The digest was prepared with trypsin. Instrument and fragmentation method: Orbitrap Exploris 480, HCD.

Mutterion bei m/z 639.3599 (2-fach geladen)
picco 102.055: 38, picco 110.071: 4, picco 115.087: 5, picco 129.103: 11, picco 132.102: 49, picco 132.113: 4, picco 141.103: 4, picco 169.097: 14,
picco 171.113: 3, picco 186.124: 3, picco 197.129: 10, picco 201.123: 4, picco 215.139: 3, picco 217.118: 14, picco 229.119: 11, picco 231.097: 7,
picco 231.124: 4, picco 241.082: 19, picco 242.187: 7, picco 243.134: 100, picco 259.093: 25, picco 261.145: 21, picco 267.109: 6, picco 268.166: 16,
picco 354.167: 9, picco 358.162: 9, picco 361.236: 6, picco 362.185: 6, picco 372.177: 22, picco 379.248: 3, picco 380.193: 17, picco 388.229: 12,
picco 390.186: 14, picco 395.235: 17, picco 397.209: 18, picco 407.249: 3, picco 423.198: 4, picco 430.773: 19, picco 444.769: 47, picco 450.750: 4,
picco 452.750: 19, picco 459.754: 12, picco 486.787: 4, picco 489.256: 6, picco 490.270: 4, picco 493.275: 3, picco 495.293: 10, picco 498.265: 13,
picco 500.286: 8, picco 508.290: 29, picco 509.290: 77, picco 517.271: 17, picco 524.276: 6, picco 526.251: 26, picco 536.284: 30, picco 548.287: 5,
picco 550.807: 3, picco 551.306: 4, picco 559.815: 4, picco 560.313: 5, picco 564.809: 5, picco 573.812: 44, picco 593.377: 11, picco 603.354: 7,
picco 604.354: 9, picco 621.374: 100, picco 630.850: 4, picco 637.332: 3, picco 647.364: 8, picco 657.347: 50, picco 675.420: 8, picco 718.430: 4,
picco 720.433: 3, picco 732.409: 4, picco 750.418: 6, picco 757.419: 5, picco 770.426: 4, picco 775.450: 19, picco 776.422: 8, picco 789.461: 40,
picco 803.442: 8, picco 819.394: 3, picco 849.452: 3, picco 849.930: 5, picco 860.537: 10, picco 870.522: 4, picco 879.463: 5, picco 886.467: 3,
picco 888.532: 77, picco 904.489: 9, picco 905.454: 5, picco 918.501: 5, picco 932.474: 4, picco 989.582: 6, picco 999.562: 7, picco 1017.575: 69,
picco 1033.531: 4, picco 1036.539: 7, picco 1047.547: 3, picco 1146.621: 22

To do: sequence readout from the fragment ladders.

Precursor (2+) at m/z 639.3599: neutral mass 1276.705 Da.

From the C-terminus, the y series, with water plus one proton (19.018) as its origin:
y1 132.102: +113.084 = L/I
y2 261.145: +129.043 = E
y3 390.186: +129.041 = E
y4 489.256: +99.070 = V
y6 657.347: +168.091 = tentatively A + P, order unknown
y7 770.426: +113.079 = L/I
y9 1036.539: +266.113 = tentatively E + H, order unknown
Final y -> MH+: 241.17 = tentatively K + L/I, order unknown

b series read N-terminus first; origin at a proton (1.007):
b2 242.187: +241.180 = tentatively K + L/I, order unknown
b3 379.248: +137.061 = H
b4 508.290: +129.042 = E
b5 621.374: +113.084 = L/I
b6 718.430: +97.056 = P
b7 789.461: +71.031 = A
b8 888.532: +99.071 = V
b9 1017.575: +129.043 = E
b10 1146.621: +129.046 = E
Last b ion to whole peptide (MH+, less water): 113.08 = L/I

Partial sequence: [241.180]HELPAVEEL. Each L may be isoleucine.

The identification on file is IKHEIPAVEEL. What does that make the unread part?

241.180 Da is IK, whose residues add up to 241.179.
Peptide mass: 1276.703 Da (calculated).

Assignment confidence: 0.99
Peak annotations: 132.10 (y1 +L); 261.15 (y2 +E); 390.19 (y3 +E); 489.26 (y4 +V); 657.35 (y6 +PA); 770.43 (y7 +I); 1036.54 (y9 +HE); 242.19 (b2 +IK); 379.25 (b3 +H); 508.29 (b4 +E); 621.37 (b5 +I); 718.43 (b6 +P); 789.46 (b7 +A); 395.24 (b7^2); 888.53 (b8 +V); 444.77 (b8^2); 1017.58 (b9 +E); 509.29 (b9^2); 1146.62 (b10 +E); 573.81 (b10^2); 243.13 (y2-18); 372.18 (y3-18); 361.24 (b3-18); 603.35 (b5-18); 604.35 (b5-17); 870.52 (b8-18); 999.56 (b9-18); 500.29 (b9-18^2); 564.81 (b10-18^2); 593.38 (a5); 860.54 (a8); 989.58 (a9); 630.85 (precursor-17^2); 141.10 (internal PA-28); 169.10 (internal PA); 171.11 (internal AV); 201.12 (internal VE-28); 229.12 (internal VE); 231.10 (internal EE-28); 241.08 (internal EE-18); 259.09 (internal EE); 267.11 (internal HE); 268.17 (internal PAV); 358.16 (internal VEE); 362.19 (internal HEI-18); 380.19 (internal HEI); 397.21 (internal PAVE); 526.25 (internal PAVEE); 102.06 (immonium E); 110.07 (immonium H)